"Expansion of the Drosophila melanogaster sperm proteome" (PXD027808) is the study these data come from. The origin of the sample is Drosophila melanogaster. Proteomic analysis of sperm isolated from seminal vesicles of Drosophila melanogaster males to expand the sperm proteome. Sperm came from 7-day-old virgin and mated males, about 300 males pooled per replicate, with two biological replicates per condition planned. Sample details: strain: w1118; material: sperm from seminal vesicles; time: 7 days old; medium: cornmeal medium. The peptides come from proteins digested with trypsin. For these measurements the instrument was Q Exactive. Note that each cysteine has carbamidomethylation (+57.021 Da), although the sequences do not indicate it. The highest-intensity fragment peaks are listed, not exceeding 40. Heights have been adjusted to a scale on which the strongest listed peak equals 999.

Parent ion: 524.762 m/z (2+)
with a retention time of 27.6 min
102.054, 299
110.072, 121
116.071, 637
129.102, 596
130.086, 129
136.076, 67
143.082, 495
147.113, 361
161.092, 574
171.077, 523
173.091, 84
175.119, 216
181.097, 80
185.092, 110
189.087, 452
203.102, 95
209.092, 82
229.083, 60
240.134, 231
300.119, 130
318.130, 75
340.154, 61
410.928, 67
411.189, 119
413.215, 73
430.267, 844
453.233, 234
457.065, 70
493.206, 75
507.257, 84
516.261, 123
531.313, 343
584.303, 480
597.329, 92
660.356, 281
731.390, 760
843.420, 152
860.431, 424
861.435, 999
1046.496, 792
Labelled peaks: y1 +K 147.113, y4 +PSV 430.267, y5 +T 531.313, y6 +E 660.356, y7 +A 731.390, y8 +E 860.431, b2 +ST 189.087, b3 +E 318.130, y1-18 129.102, y1-17 130.086, b2-18 171.077, b3-18 300.119, a2 161.092, PS internal 185.092, immonium E 102.054
Leading candidate: STEAETPSVK, probability 0.99
Modified residues: none
Share of listed intensity explained: 51%
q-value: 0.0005
Protein: RE01365p (nmdyn-D7, Q8SZV8)
Protein positions: 188-197
Observed mass: 1047.509 Da
Order not shown by the fragments: S1-T2, P7-V9